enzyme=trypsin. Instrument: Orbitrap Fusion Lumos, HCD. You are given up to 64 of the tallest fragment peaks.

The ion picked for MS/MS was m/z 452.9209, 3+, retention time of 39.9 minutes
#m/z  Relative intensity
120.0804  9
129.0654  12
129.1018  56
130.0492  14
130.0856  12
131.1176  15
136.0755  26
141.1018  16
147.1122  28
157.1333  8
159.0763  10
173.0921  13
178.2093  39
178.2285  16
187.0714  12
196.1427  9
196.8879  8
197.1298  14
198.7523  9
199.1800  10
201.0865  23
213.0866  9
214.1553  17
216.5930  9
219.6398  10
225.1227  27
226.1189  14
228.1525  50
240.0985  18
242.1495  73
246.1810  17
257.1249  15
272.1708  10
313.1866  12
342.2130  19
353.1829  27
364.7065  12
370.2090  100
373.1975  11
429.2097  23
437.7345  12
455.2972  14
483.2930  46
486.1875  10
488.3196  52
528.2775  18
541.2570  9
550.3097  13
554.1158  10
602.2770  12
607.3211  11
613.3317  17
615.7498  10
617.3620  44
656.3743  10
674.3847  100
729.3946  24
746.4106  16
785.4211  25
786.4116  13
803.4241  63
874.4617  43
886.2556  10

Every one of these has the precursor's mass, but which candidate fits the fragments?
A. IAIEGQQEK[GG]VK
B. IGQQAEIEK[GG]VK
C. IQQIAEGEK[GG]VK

Option C, IQQIAEGEK[GG]VK. A count of matched b and y ions gives 4 for A, 4 for B and 11 for C.

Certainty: 99%
Identified fragments: [(129.10, "y1-H2O"), (130.09, "y1-NH3"), (147.11, "y1"), (159.08, "int. EG-CO"), (173.09, "int. AE-CO"), (187.07, "int. EG"), (201.09, "int. AE"), (214.16, "a2"), (225.12, "b2-NH3"), (242.15, "b2"), (246.18, "y2"), (257.12, "int. QQ"), (313.19, "int. QIA"), (342.21, "a3"), (353.18, "b3-NH3"), (370.21, "b3"), (429.21, "int. GEK[GG]"), (437.73, "y7++"), (455.30, "a4"), (483.29, "b4"), (488.32, "y3"), (528.28, "int. GEK[GG]V"), (613.33, "y10-H2O++"), (617.36, "y4"), (656.37, "y5-H2O"), (674.38, "y5"), (785.42, "y6-H2O"), (803.42, "y6"), (874.46, "y7")]